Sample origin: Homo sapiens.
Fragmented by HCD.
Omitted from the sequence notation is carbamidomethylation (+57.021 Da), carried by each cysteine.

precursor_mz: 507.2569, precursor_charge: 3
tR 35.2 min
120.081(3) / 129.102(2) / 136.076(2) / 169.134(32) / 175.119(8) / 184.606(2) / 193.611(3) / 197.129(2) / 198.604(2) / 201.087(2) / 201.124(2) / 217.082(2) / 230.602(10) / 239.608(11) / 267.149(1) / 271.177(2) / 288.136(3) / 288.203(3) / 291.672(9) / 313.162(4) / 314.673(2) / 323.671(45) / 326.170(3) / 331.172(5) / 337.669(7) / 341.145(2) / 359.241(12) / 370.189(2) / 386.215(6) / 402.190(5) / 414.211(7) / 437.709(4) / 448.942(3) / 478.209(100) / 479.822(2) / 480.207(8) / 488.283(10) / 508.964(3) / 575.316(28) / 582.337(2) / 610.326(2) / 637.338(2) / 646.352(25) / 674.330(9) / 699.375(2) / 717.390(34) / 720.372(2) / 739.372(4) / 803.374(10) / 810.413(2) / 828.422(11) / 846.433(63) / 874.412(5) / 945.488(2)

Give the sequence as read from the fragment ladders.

The precursor sits at m/z 507.2569 with charge 3+, so the neutral mass is 1518.749 Da.

Here is the y series, read from the C-terminus and starting from water plus a proton (19.018):
y1 175.119: +156.101 = R
y2 288.203: +113.084 = L/I
y3 359.241: +71.038 = A
y4 488.283: +129.042 = E
y5 575.316: +87.033 = S
y6 646.352: +71.036 = A
y7 717.390: +71.038 = A
y8 846.433: +129.043 = E
MH+ minus the last y ion: 673.32 = an open gap

b series | from N-terminus | start H+ (1.007):
b? 331.172: +330.165 = an open gap
b? 478.209: +147.037 = M(+15.99)
b? 674.330: +196.121 = a mass that would fit P + V
b? 803.374: +129.044 = E
b? 874.412: +71.038 = A

Combined: [330.165 Da]M[Oxidation][196.121 Da]EAASEALR. These steps give only the mass of each gap. Any L could be I.

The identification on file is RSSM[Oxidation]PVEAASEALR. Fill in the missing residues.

RSS weighs 330.165, for the gap of 330.165.
PV weighs 196.121, for the gap of 196.121.
The peptide's calculated mass is 1518.746 Da.

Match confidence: confident, 99%
Ion assignments:
int. PV-CO: 169.134
y1: 175.119
int. PV: 197.129
int. EA: 201.087
int. SE: 217.082
b4-H2O 2+: 230.602
b4 2+: 239.608
y2-NH3: 271.177
b5 2+: 288.136
y2: 288.203
b3-H2O: 313.162
y6-H2O 2+: 314.673
int. PVE: 326.170
b3: 331.172
b6 2+: 337.669
y3: 359.241
b7 2+: 402.190
b4-CH4SO: 414.211
b8 2+: 437.709
b4: 478.209
y4: 488.283
y5: 575.316
y6: 646.352
b6: 674.330
y7-H2O: 699.375
y7: 717.390
b7-CH4SO: 739.372
b7: 803.374
b8-CH4SO: 810.413
y8-H2O: 828.422
y8: 846.433
b8: 874.412